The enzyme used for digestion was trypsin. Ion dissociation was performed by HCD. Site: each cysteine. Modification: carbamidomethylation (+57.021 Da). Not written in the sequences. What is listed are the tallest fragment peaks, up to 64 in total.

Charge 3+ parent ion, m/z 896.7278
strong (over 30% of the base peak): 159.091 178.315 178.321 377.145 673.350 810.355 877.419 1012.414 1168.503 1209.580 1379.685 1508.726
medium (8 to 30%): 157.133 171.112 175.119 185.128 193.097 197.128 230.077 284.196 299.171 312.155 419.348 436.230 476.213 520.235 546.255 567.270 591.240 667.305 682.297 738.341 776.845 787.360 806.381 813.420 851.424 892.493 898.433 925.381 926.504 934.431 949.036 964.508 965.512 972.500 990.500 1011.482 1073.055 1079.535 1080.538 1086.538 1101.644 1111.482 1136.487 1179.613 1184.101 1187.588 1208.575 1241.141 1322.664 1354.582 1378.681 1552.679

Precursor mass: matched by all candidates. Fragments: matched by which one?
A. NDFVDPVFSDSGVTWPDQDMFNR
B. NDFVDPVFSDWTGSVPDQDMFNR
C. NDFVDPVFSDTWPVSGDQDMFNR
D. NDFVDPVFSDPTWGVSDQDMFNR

Option D: NDFVDPVFSDPTWGVSDQDMFNR. How many b and y ions match? 15 for A, 15 for B, 16 for C and 19 for D.

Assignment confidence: 99%
Peak annotations: y_1 at 175.119, y_3 at 436.230, y_4 at 567.270, y_5 at 682.297, y_6 at 810.355, y_7 at 925.381, y_8 at 1012.414, y_9 at 1111.482, y_10 at 1168.503, y_11 at 1354.582, y_13 at 1552.679, y_13(2+) at 776.845, b_2 at 230.077, b_3 at 377.145, b_4 at 476.213, b_5 at 591.240, b_7 at 787.360, b_8 at 934.431, b_10 at 1136.487, int. PV at 197.128, int. VDP at 312.155, int. PVFSD at 546.255, imm(W) at 159.091
Another precursor seems to contribute: ALVEGIEDILAFEESR, 2+, precursor 895.96. Ions: b_2 at 185.128, b_3 at 284.196, y_4 at 520.235, y_5 at 667.305, y_6 at 738.341, y_7 at 851.424, y_8 at 964.508, y_9 at 1079.535, y_10 at 1208.575, y_12 at 1378.681